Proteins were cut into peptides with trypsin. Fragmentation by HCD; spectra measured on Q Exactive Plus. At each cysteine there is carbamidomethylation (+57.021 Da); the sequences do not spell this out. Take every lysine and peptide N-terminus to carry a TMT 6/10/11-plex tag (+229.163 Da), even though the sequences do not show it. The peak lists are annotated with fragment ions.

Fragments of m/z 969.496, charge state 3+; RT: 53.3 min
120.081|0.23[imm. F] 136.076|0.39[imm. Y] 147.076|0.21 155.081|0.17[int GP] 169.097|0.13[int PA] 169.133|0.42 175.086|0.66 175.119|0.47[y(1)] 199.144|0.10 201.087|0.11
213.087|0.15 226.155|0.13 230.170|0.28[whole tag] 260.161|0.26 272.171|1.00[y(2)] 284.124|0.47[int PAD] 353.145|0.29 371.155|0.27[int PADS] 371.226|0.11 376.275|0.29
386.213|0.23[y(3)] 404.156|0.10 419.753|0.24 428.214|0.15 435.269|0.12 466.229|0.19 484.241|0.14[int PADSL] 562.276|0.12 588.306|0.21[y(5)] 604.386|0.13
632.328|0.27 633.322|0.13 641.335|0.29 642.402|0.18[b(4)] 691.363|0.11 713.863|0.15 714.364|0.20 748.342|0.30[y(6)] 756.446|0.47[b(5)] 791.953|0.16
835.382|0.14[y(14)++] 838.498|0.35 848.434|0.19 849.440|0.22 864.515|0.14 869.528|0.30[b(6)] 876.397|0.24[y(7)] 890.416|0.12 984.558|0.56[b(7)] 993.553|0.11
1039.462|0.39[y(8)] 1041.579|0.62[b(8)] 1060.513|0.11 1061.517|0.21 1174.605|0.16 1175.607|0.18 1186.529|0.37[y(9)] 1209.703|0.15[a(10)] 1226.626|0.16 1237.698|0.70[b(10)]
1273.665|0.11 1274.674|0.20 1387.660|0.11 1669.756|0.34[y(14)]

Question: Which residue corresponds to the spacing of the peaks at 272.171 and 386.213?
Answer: A difference of 114.042 is observed; it matches asparagine (N), residue mass 114.043.

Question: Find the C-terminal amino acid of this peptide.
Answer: Arginine, symbol R.

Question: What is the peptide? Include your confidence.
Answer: ELGLNIDGPVPADSLFYQCTTNPR [0.99]

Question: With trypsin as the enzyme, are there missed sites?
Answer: No site was missed.

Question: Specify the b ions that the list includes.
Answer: b4, b5, b6, b7, b8 and b10.

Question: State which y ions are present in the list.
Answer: y1, y2, y3, y5, y6, y7, y8, y9 and y14.